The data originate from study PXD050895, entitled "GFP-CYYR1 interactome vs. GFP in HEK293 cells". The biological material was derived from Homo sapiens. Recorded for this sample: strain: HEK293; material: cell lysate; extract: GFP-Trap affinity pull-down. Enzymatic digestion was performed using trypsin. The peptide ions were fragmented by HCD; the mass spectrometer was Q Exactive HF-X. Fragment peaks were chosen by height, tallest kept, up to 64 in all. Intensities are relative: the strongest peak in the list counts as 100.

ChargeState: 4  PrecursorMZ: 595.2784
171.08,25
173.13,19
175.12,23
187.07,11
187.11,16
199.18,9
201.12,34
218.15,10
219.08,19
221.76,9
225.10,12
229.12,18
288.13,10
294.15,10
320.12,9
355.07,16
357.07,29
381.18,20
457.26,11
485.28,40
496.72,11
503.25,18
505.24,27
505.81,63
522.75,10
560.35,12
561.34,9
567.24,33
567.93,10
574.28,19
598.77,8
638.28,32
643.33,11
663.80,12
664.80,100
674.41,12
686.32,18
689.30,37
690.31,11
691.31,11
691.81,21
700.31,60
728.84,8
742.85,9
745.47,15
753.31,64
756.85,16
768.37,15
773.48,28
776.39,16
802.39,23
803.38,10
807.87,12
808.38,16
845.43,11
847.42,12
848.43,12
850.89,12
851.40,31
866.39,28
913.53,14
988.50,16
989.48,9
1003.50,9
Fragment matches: 294.15 is y2, 381.18 is y3, 567.24 is y5, 638.28 is y6, 753.31 is y7, 866.39 is y8, 505.24 is b10++, 664.80 is b13++, 700.31 is b14++, 756.85 is b15++, 503.25 is y5-CH4SO, 574.28 is y6-CH4SO, 802.39 is y8-CH4SO, 496.72 is b10-NH3++, 598.77 is b12-NH3++, 691.31 is b14-H2O++, 691.81 is b14-NH3++, 320.12 is FGD internal
Best candidate: HGKELGGESNFGDALLDAGESM[Oxidation]K, probability 90%
Modifications: oxidation on M22 | Explained intensity: 40% | Cleavages seen: 9 of 22 | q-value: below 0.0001 | Organism: Homo sapiens | Order taken from the database: H1-N10, F11-D13, G19-E20, M22-K23